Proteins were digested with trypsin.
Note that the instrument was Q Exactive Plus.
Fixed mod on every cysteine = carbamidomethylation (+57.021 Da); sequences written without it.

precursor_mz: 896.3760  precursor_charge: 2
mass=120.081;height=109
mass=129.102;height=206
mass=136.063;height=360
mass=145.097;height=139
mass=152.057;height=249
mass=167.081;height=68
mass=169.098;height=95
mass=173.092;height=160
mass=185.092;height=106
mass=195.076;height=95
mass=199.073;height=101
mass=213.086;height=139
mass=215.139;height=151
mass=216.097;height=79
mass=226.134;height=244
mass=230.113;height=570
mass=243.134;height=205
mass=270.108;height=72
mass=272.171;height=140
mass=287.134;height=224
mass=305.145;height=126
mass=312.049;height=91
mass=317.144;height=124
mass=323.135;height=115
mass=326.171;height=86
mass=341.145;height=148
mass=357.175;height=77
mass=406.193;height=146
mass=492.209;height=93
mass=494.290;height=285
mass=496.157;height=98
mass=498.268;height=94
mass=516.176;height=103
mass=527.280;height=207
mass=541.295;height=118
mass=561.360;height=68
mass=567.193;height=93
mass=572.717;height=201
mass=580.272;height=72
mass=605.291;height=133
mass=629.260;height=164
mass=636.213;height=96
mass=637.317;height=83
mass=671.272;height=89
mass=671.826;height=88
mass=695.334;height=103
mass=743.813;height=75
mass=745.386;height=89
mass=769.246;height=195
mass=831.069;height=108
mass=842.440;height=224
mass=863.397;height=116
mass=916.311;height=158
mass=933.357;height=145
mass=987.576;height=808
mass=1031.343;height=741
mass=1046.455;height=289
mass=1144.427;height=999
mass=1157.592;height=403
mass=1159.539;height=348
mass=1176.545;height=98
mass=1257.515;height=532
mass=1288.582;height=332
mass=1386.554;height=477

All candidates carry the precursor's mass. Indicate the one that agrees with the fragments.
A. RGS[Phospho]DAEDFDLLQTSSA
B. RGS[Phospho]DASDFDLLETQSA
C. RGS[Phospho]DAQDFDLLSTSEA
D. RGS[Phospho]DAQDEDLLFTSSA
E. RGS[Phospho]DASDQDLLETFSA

B, i.e. RGS[Phospho]DASDFDLLETQSA. Matches among the b and y ions: 2 for A, 13 for B, 3 for C, 2 for D and 3 for E.

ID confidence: 98%
Fragment matches: 120.081 -> imm. F; 215.139 -> int LE-CO; 216.097 -> int QS; 230.113 -> int TQ; 243.134 -> int LE; 287.134 -> y3-H2O; 305.145 -> y3; 317.144 -> int TQS; 406.193 -> y4; 496.157 -> b4; 516.176 -> b9(2+); 567.193 -> b5; 572.717 -> b10(2+); 580.272 -> b11-H3PO4(2+); 629.260 -> b11(2+); 636.213 -> b6-H2O; 671.272 -> b7-H3PO4; 769.246 -> b7; 916.311 -> b8; 1031.343 -> b9; 1046.455 -> b10-H3PO4; 1144.427 -> b10; 1159.539 -> b11-H3PO4; 1257.515 -> b11; 1288.582 -> b12-H3PO4; 1386.554 -> b12